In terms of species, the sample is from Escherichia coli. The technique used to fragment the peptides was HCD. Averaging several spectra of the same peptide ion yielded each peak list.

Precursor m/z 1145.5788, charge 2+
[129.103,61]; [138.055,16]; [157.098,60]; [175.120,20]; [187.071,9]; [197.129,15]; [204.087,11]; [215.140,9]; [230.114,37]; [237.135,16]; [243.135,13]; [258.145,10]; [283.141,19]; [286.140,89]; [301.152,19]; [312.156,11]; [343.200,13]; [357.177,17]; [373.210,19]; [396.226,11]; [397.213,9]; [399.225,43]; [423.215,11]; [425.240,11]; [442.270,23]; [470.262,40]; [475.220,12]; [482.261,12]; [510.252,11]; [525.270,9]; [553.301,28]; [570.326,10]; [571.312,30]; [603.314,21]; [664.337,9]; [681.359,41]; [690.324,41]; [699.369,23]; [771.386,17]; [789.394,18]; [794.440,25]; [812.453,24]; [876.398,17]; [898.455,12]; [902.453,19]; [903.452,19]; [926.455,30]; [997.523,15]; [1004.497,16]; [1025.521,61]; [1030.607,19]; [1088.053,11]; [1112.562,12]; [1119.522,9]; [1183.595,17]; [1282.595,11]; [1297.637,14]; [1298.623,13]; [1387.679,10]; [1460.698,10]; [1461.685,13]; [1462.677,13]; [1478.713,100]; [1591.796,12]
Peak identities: y6 = 690.32, y7 = 876.40, y8 = 1004.50, y9 = 1119.52, y10 = 1282.60, y12 = 1478.71, y13 = 1591.80, b2 = 157.10, b3 = 286.14, b4 = 399.23, b5 = 470.26, b6 = 571.31, b7 = 699.37, b8 = 812.45, y12-H2O = 1460.70, y12-NH3 = 1461.69, b6-H2O = 553.30, b7-H2O = 681.36, b8-H2O = 794.44, a2 = 129.10, a3 = 258.15, a5 = 442.27, int PV = 197.13, int EL-CO = 215.14, int TQ = 230.11, int HV = 237.14, int EL = 243.14, int ATQ-H2O = 283.14, int ATQ = 301.15, int TQI = 343.20, int WHV = 423.22, int PVYD = 475.22, int WHVS = 510.25, int PVYDK = 603.31, int PVYDKW = 789.39, y12-NH3 13C = 1462.68
Match: GVELATQIPVYDKWHVSANY [99%]
Elemental formula: C106H156N26O31
Bond coverage: 12 of 19